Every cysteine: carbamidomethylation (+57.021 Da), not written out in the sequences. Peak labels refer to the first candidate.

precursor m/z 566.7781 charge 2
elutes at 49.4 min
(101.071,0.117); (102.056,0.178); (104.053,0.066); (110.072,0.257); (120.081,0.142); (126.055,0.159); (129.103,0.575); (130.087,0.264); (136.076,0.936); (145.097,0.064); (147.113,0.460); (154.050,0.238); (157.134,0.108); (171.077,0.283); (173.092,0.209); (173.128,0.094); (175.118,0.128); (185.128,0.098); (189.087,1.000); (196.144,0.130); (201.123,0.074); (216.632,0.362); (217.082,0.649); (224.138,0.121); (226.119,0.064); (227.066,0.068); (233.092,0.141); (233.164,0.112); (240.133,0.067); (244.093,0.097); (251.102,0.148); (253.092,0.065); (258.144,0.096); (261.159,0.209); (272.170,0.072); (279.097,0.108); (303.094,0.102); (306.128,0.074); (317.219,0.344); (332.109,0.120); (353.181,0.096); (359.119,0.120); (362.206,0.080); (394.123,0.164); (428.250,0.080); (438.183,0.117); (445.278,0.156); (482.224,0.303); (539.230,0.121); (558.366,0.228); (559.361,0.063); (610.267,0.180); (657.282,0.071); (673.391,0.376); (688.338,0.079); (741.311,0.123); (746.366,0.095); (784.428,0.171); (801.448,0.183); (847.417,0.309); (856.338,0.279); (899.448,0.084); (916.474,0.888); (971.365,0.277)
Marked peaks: 147.113 y1, 317.219 y3, 445.278 y4, 558.366 y5, 673.391 y6, 801.448 y7, 916.474 y8, 217.082 b2, 332.109 b3, 129.103 y1-H2O, 130.087 y1-NH3, 428.250 y4-NH3, 784.428 y7-NH3, 899.448 y8-NH3, 856.338 b8-NH3, 189.087 a2, 359.119 internal-DQD, 101.071 imm Q, 102.056 imm E
Matches:
- SEDQDLQGLK (confidence 99%)
Modified residues: none | Formula: C46H77N13O20 | Mass error: +0.8 ppm | Backbone bonds with an ion: 7 of 9 | Protein match: Methyl-CpG-binding protein 2 (MECP2, P51608)
Another precursor seems to contribute: YDDMATCMK, charge 2, m/z 567.72; its peaks: 279.097 b2, 394.123 b3, 438.183 y3, 539.230 y4, 610.267 y5, 741.311 y6, 971.365 y8

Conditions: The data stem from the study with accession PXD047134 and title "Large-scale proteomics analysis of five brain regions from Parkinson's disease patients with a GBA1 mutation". Source species: Homo sapiens. Experimental condition: material: brain tissue; clinical group: idiopathic Parkinson's disease. Proteolysis: trypsin. Recorded with HCD fragmentation (instrument: Q Exactive HF).